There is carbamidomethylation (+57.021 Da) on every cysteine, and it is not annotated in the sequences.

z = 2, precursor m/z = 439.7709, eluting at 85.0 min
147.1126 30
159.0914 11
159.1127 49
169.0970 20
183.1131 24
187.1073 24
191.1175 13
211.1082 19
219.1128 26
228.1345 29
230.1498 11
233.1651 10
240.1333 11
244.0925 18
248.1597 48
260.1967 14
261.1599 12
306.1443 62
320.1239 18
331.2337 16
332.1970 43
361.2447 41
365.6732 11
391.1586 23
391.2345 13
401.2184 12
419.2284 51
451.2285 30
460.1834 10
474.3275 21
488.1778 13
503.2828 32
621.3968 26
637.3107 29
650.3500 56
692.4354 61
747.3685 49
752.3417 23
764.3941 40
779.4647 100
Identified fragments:
147.1126 y1+
248.1597 y2+
361.2447 y3+
474.3275 y4+
621.3968 y5+
692.4354 y6+
779.4647 y7+
187.1073 b2+
169.0970 b2-H2O+
240.1333 b3-H2O+
159.1127 a2+
230.1498 a3+
306.1443 internal-SAF
332.1970 internal-AFL
419.2284 internal-SAFL
Best match: VSAFLITK
Reliability: 99%
PTMs: none
Elemental formula: C42H71N9O11
Calculated monoisotopic mass: 877.5273 Da
Mass error: -0.1 ppm
Matched intensity: 52%
Cleavages seen: 7 of 7
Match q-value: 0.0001
Measured neutral mass: 877.527 Da
Order taken from the database: none

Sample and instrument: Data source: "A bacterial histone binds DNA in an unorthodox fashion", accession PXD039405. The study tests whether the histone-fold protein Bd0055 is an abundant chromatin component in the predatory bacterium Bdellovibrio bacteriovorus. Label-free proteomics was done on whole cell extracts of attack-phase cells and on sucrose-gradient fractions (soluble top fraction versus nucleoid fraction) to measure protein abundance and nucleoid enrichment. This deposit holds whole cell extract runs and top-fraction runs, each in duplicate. The sample: organism: Bdellovibrio bacteriovorus; material: cells; extract: whole cell extract; method: Q Exactive, HCD, 120 min gradient. Protease used: trypsin. Frag. method: HCD.